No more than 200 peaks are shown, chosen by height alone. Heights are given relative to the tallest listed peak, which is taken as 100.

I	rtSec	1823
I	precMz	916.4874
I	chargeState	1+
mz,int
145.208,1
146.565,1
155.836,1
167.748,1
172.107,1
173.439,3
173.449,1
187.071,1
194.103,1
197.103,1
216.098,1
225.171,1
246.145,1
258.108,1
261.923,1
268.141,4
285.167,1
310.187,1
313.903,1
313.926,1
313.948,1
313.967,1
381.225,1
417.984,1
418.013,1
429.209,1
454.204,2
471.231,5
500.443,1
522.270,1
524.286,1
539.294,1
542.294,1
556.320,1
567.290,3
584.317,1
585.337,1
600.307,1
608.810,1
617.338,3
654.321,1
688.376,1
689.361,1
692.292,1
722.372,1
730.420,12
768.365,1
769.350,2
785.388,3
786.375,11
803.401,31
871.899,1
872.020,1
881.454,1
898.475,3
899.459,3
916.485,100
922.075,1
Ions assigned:
246.145: y(2)
730.420: y(7)
187.071: b(2)
258.108: b(3)
471.231: b(5)
584.317: b(6)
785.388: b(8)
585.337: y(5)-NH3
454.204: b(5)-NH3
567.290: b(6)-NH3
654.321: b(7)-NH3
768.365: b(8)-NH3
556.320: a(6)
898.475: precursor-H2O
899.459: precursor-NH3
916.485: precursor
285.167: internal AGR
Top candidate: GEAGRLSNI (almost certain, 99%)
Mods: none | Calculated monoisotopic mass: 915.4774 Da | Intensity explained: 66% | Bonds covered: 6 of 8 | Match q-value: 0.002 | Source protein: N-acetyllactosaminide beta-1,3-N-acetylglucosaminyltransferase 2 (B3GNT2, Q9NY97) | Location: 82-90 | Species: Homo sapiens | Neutral mass: 915.480 Da

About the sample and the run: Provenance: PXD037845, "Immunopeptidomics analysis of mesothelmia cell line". The biological source of the sample is Homo sapiens. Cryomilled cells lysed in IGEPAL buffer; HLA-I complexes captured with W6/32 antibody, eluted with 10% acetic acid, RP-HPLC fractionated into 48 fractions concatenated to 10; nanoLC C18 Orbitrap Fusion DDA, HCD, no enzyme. Protease treatment was omitted before the peptides were measured. Mass spectrometer: Orbitrap Fusion.